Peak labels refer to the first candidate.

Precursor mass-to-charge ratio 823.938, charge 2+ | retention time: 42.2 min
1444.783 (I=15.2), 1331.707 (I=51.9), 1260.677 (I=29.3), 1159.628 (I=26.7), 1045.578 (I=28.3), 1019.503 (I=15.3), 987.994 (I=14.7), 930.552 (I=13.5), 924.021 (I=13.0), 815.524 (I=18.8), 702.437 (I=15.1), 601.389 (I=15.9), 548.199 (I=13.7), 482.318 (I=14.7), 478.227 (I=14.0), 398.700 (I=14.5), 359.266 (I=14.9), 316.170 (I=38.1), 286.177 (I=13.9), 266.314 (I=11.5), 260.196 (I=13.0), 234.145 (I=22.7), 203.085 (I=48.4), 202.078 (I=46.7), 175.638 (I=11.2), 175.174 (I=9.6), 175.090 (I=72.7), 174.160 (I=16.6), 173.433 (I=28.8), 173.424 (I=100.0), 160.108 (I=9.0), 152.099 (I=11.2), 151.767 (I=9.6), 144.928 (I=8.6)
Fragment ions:
y2 +IK	260.196
y3 +V	359.266
y5 +EL	601.389
y6 +T	702.437
y7 +I	815.524
y8 +D	930.552
y9 +D	1045.578
y10 +N	1159.628
y11 +T	1260.677
y12 +A	1331.707
y13 +I	1444.783
b2 +AM	203.085
b3 +I	316.170
a2	175.090
internal IAT	286.177
Shortlist:
1) AMIATNDDITELVIK	near certain, 99%
Mods: none
Molecular formula: C71H123N17O25S
Monoisotopic mass: 1645.8597 Da
Intensity explained: 52%
Cleavages seen: 11 of 14
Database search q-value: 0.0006
Residues the ladder does not order: A1-M2, E11-L12, I14-K15

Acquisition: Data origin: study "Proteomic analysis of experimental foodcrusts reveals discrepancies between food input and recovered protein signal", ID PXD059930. Proteolysis: trypsin. Acquisition details: instrument Orbitrap Fusion, fragmentation HCD.